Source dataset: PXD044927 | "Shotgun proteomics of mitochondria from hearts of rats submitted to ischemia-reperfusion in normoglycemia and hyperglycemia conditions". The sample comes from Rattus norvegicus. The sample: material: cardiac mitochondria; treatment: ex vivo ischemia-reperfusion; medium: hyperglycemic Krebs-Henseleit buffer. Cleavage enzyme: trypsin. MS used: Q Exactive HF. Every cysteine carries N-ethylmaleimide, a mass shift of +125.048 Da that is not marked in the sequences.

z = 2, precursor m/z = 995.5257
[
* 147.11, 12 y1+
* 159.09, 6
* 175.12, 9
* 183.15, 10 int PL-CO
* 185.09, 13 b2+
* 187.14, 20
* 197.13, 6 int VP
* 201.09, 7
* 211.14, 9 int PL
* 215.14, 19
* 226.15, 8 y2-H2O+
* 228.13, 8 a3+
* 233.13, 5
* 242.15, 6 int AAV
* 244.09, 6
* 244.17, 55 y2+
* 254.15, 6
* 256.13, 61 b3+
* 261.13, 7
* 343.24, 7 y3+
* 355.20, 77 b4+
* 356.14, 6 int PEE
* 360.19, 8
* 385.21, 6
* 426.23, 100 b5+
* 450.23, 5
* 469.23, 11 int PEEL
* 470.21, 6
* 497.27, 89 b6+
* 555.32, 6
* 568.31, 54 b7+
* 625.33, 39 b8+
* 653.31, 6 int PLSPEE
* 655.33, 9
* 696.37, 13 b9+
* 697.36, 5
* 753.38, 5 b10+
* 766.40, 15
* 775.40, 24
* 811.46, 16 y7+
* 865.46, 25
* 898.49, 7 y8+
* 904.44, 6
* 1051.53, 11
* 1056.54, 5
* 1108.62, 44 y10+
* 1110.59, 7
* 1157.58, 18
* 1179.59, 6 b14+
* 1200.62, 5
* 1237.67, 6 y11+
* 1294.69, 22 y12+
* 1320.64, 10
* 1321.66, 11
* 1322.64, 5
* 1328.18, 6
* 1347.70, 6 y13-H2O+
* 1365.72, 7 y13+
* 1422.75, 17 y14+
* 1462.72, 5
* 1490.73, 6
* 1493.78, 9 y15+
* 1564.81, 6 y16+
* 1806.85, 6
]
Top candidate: [Acetyl]-AAAVAAAGAGEPLSPEELVPK
Chance of being right: 99%
Other candidates: none in contention
Mods: acetylation on the N-terminus | Elemental formula: C88H144N22O30 | Theoretical neutral mass: 1989.0419 Da | Share of listed intensity explained: 72% | Bond coverage: 15 of 20 | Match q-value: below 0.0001 | From protein: Mitochondrial import receptor subunit TOM22 homolog (Tomm22, Q75Q41) | Location: 2-22 | Protein's organism: Rattus norvegicus | Residues whose order the peaks leave open: A1-A2, P12-L13, P15-L18